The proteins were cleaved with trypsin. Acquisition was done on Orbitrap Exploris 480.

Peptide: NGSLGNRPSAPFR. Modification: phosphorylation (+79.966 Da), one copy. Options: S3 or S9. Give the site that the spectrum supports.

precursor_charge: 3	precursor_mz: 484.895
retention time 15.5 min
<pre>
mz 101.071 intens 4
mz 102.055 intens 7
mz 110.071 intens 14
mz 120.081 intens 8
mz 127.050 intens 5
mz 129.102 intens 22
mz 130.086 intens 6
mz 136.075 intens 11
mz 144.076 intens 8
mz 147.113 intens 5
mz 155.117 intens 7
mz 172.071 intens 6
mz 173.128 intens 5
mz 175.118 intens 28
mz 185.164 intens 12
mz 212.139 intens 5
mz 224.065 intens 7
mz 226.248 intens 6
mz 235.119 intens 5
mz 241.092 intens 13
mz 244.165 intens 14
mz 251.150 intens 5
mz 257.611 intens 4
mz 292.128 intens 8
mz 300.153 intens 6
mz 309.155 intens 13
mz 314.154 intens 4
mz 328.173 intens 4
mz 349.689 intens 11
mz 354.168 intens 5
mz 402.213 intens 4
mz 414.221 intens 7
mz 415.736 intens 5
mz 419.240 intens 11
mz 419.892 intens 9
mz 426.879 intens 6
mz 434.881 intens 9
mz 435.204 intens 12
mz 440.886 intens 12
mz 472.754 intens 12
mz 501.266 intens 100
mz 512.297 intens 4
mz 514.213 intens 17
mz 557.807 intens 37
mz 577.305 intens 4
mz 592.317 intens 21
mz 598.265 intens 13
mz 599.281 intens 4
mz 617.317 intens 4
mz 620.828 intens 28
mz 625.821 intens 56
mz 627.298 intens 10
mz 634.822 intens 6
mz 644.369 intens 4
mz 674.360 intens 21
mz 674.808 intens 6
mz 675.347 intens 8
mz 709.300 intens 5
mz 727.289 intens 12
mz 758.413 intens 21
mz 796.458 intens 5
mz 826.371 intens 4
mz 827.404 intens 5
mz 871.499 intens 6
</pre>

ion(s): y_9(2+) at 501.266, y_10(2+) at 557.807 and y_6 at 674.360 | fits: S3 | does not fit: S9. The site turns out to be S3: NGS(+79.97)LGNRPSAPFR.

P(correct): 0.99
Annotation:
* 120.081 = imm(F)
* 144.076 = a_2
* 172.071 = b_2
* 175.118 = y_1
* 241.092 = b_3-H3PO4
* 328.173 = int(GNR)
* 402.213 = y_3-NH3
* 415.736 = y_7(2+)
* 419.240 = y_3
* 472.754 = y_8(2+)
* 501.266 = y_9(2+)
* 557.807 = y_10(2+)
* 577.305 = y_5
* 592.317 = y_11-H3PO4(2+)
* 620.828 = y_12-H3PO4(2+)
* 674.360 = y_6